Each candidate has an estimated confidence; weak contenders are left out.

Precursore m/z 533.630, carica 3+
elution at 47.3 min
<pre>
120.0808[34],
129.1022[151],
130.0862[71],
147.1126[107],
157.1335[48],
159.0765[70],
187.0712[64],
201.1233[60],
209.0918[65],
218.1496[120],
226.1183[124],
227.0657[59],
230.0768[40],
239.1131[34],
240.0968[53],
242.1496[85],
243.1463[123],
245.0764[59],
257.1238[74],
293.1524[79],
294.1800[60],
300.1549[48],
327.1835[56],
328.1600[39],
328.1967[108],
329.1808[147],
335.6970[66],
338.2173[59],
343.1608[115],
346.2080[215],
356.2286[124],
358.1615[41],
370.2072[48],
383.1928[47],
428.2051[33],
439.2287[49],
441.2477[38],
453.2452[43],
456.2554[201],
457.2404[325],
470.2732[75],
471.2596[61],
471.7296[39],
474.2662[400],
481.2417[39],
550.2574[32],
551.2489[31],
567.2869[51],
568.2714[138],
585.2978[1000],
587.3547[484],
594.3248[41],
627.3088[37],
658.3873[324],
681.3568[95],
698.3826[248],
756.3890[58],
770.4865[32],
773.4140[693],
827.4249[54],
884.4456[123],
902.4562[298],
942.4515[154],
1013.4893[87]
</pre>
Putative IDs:
  NKLEGLEDALQK(ac)AK: 90%
Modifications: acetylation on K12; Molecular formula: C69H119N19O24; Calculated monoisotopic mass: 1597.8675 Da; Share of listed intensity explained: 12%; Cleavages seen: 4 of 13; Precursor neutral mass: 1597.868 Da
Annotated peaks:
<pre>
120.0808[34] = n/a,
129.1022[151] = y1-18,
130.0862[71] = y1-17,
147.1126[107] = y1,
157.1335[48] = n/a,
159.0765[70] = n/a,
187.0712[64] = n/a,
201.1233[60] = y2-17,
209.0918[65] = n/a,
218.1496[120] = y2,
226.1183[124] = b2-17,
227.0657[59] = n/a,
230.0768[40] = n/a,
239.1131[34] = n/a,
240.0968[53] = n/a,
242.1496[85] = n/a,
243.1463[123] = b2,
245.0764[59] = n/a,
257.1238[74] = n/a,
293.1524[79] = n/a,
294.1800[60] = n/a,
300.1549[48] = n/a,
327.1835[56] = n/a,
328.1600[39] = n/a,
328.1967[108] = n/a,
329.1808[147] = n/a,
335.6970[66] = n/a,
338.2173[59] = b3-18,
343.1608[115] = n/a,
346.2080[215] = n/a,
356.2286[124] = b3,
358.1615[41] = n/a,
370.2072[48] = n/a,
383.1928[47] = n/a,
428.2051[33] = n/a,
439.2287[49] = n/a,
441.2477[38] = n/a,
453.2452[43] = n/a,
456.2554[201] = n/a,
457.2404[325] = n/a,
470.2732[75] = n/a,
471.2596[61] = n/a,
471.7296[39] = n/a,
474.2662[400] = n/a,
481.2417[39] = n/a,
550.2574[32] = n/a,
551.2489[31] = n/a,
567.2869[51] = n/a,
568.2714[138] = n/a,
585.2978[1000] = n/a,
587.3547[484] = n/a,
594.3248[41] = n/a,
627.3088[37] = n/a,
658.3873[324] = n/a,
681.3568[95] = n/a,
698.3826[248] = n/a,
756.3890[58] = n/a,
770.4865[32] = n/a,
773.4140[693] = n/a,
827.4249[54] = n/a,
884.4456[123] = n/a,
902.4562[298] = n/a,
942.4515[154] = n/a,
1013.4893[87] = n/a
</pre>

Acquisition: The sample derives from Homo sapiens. The protease here was trypsin. Fragmentation mode: HCD.